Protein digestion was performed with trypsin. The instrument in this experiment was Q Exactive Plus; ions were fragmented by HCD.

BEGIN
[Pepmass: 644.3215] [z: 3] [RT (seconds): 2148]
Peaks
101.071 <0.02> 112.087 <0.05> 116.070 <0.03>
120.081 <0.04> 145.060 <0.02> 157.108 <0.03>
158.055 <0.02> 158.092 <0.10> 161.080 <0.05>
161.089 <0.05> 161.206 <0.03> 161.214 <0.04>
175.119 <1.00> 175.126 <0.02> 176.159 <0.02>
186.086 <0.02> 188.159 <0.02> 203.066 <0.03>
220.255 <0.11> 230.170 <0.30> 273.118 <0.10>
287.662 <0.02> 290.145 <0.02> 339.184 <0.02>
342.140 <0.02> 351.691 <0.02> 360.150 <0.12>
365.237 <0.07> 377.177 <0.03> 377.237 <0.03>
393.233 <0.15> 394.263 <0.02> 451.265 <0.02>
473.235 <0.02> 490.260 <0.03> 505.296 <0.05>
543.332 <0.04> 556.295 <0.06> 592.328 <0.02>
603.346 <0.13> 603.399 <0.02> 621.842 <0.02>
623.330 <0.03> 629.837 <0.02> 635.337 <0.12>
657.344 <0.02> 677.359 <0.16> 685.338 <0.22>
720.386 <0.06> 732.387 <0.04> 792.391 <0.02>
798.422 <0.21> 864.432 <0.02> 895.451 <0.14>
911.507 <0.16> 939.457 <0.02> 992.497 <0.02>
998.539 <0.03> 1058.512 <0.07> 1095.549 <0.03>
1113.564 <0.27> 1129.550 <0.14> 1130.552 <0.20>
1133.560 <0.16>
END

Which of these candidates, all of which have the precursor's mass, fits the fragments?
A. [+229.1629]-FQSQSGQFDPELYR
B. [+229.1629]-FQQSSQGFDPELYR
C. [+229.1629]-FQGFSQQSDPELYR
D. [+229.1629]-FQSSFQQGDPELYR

[+229.1629]-FQSQSGQFDPELYR, listed as A. Matching the b and y ions to the spectrum gives 12 for A, 10 for B, 7 for C and 8 for D.

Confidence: 0.99
Peak annotations:
y1 175.119
cleaved tag 230.170
y5 677.359
internal-SQSG 360.150
internal-QSG 273.118
y1-NH3 158.092
b4 720.386
y2-NH3++ 161.080
b2 505.296
R-NH3 immonium 112.087
F immonium 120.081
y1-H2O 157.108
b1 377.237
y6 792.391
y5++ 339.184
y7 939.457
b3 592.328
b7 992.497
y3 451.265
Q immonium 101.071
b6 864.432